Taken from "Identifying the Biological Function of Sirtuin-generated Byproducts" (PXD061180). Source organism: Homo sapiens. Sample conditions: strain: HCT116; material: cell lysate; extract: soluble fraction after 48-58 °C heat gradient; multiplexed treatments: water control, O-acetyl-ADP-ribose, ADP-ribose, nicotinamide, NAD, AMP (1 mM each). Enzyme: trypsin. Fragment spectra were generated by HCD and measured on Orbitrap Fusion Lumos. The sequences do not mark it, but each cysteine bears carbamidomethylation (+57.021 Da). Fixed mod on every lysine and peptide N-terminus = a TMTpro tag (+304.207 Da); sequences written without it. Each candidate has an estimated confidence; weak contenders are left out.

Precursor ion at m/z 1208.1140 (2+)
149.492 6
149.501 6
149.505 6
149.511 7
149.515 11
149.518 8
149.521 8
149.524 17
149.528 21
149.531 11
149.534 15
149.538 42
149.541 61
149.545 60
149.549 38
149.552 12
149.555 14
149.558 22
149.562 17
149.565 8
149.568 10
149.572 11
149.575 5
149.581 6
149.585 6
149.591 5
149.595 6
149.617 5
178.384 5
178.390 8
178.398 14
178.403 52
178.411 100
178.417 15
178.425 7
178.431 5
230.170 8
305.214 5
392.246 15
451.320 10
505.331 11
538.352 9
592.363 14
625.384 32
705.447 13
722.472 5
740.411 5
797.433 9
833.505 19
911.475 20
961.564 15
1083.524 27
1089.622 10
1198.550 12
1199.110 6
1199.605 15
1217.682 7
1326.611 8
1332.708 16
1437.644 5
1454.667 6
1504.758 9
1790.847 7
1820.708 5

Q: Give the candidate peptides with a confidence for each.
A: SLSLQQQQDGDNGDSSK 0.99

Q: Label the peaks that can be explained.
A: 625.384: y3; 1083.524: y8; 911.475: y6; 833.505: b5; 1332.708: b9; 1199.605: parent-17^2+; 392.246: b1; 961.564: b6; 592.363: b3; 705.447: b4; 1198.550: y9; 505.331: b2; 1089.622: b7; 451.320: y1; 1504.758: b11; 797.433: y5; 538.352: y2; 1326.611: y10; 1790.847: b14; 1217.682: b8; 1199.110: parent-18^2+; 1454.667: y11; 1437.644: y11-17; 305.214: whole tag; 740.411: y4

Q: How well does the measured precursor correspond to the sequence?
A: m/z (calc) = 1208.1158; error = -1.5 ppm.